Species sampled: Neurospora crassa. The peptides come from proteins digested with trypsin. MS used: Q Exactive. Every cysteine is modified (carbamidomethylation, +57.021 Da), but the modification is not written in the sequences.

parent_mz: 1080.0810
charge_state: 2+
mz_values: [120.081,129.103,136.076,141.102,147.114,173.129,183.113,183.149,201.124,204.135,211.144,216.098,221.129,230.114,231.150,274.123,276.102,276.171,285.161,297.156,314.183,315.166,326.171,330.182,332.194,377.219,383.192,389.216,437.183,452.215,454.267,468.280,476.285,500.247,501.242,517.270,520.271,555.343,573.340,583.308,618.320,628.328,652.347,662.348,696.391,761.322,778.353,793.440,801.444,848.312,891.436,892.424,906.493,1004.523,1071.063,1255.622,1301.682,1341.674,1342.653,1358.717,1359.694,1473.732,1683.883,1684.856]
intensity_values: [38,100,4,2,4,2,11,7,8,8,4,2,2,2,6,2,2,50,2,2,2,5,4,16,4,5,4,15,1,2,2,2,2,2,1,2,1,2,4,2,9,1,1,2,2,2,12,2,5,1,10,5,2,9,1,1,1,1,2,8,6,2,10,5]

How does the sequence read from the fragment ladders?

Taking the precursor at m/z 1080.0810 with its charge of 2+, we get a neutral mass of 2158.147 Da.

y series | from C-terminus | start H2O + H+ (19.018):
y1 147.114: +128.096 = K
y2 204.135: +57.021 = G
y3 332.194: +128.059 = Q
y4 389.216: +57.022 = G
y5 517.270: +128.054 = Q
y6 618.320: +101.050 = T
y7 778.353: +160.033 = C(+57.02)
y8 891.436: +113.083 = L/I
y9 1004.523: +113.087 = L/I
y(n) 1301.682: +297.159 = an unread stretch
y(n) 1358.717: +57.035 = G
y(n) 1473.732: +115.015 = D
y(n) 1683.883: +210.151 = a gap consistent with L/I + P
Spacing between the final y ion and MH+: 475.27 = an unread stretch

The b ions, taken from the N-terminus, build up from a proton (1.007):
b2 201.124: +200.117 = a gap consistent with L/I + S, or T + V
b4 476.285: +275.161 = a gap consistent with F + K
b5 573.340: +97.055 = P
b7 801.444: +228.104 = a gap consistent with D + L/I, or E + V, or M + P, or N + N

Across the two ladders, b 573.340 to the complement of y 1473.732: 113.09 = L/I

Result: [gap 200.117][gap 275.161]PLDG[gap 297.159]LLCTQGQGK, incomplete where a mass is shown. L is written for L/I.

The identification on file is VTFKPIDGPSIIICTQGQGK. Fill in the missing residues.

200.117 Da is VT, whose residues add up to 200.116.
275.161 Da is FK, whose residues add up to 275.163.
297.159 Da is PSI, whose residues add up to 297.169.
The whole peptide comes to 2158.146 Da, against 2158.147 measured.

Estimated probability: 0.99
Fragment ions: y1-H2O at 129.10; int FK at 276.17; imm F at 120.08; b3-H2O at 330.18; y4 at 389.22; y7 at 778.35; b2-H2O at 183.11; y16 at 1683.88; y8 at 891.44; y9 at 1004.52; y6 at 618.32; y13 at 1358.72; y2 at 204.14; b2 at 201.12; int PI-CO at 183.15; b7 at 801.44; int TFK at 377.22; y3-NH3 at 315.17; int PID at 326.17; b5 at 573.34; y3 at 332.19; int PIDG at 383.19; int PI at 211.14; y1 at 147.11; y5-NH3 at 500.25; y7-NH3 at 761.32; y14 at 1473.73; y5 at 517.27; b4 at 476.29; int KPID at 454.27; a2 at 173.13; int TQ at 230.11; y3-H2O at 314.18; y17(2+) at 906.49; int IC at 274.12; y12 at 1301.68; precursor-H2O(2+) at 1071.06; y13-NH3 at 1341.67